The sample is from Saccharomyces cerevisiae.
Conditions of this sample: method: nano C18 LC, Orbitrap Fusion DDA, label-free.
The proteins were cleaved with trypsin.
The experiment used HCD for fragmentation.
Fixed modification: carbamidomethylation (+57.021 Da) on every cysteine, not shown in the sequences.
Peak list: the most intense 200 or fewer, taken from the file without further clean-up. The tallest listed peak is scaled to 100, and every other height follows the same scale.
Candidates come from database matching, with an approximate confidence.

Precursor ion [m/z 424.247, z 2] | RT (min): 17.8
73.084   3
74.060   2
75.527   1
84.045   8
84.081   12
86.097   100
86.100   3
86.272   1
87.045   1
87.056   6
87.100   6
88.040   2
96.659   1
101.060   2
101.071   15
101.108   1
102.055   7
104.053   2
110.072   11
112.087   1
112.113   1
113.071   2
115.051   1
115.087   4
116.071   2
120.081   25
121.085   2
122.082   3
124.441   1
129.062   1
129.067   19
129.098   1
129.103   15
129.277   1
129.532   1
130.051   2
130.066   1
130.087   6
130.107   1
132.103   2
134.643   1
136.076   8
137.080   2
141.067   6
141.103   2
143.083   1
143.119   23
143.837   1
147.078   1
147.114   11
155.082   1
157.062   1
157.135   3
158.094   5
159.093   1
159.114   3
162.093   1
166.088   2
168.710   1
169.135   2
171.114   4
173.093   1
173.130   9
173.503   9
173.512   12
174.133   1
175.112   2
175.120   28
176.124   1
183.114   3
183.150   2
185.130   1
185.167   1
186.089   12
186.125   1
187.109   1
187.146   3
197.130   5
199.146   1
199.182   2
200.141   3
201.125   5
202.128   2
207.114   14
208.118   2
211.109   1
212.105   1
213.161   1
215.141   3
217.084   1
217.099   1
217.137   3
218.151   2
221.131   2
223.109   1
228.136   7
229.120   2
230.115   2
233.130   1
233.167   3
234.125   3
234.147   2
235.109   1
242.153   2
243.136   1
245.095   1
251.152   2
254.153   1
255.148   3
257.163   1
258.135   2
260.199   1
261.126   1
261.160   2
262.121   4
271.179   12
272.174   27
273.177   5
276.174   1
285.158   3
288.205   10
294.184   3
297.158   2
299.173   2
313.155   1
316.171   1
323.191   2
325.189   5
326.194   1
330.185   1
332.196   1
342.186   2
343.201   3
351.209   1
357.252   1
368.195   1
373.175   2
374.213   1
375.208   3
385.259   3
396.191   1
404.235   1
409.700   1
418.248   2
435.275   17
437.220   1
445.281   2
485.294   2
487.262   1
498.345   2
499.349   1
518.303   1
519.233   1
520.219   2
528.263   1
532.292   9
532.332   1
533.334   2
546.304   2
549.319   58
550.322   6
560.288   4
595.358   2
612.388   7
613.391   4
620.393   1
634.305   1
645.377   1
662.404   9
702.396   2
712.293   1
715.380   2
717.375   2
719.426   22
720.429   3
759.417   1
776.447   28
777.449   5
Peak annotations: y1 175.120; y2 288.205; y3 435.275; y4 549.319; y5 662.404; y6 719.426; y7 776.447; b2 129.067; b3 186.089; b4 299.173; b6 560.288; y2-NH3 271.179; y3-NH3 418.248; y4-NH3 532.292; y5-NH3 645.377; y5-NH3++ 323.191; y6-NH3 702.396; y7-NH3 759.417; b5-NH3 396.191; a2 101.071; a3 158.094; GG internal 115.051; GL-CO internal 143.119; GL internal 171.114; LN-CO internal 200.141; LN internal 228.136; FL-CO internal 233.167; NF-CO internal 234.125; FL internal 261.160; NF internal 262.121; GLN internal 285.158; LNF internal 375.208; imm(L/I) 86.097; imm(N) 87.056; imm(R-NH3) 112.087; imm(F) 120.081; imm(F) isotope 121.085; y1 isotope 176.124; y4 isotope 550.322; y6 isotope 720.429; y7 isotope 777.449
Shortlist:
#1 AGGLNFLR, 0.99
Share of listed intensity explained: 55%; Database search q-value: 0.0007; Termini: one end was not made by the enzyme; Order not fixed by the main ion series: none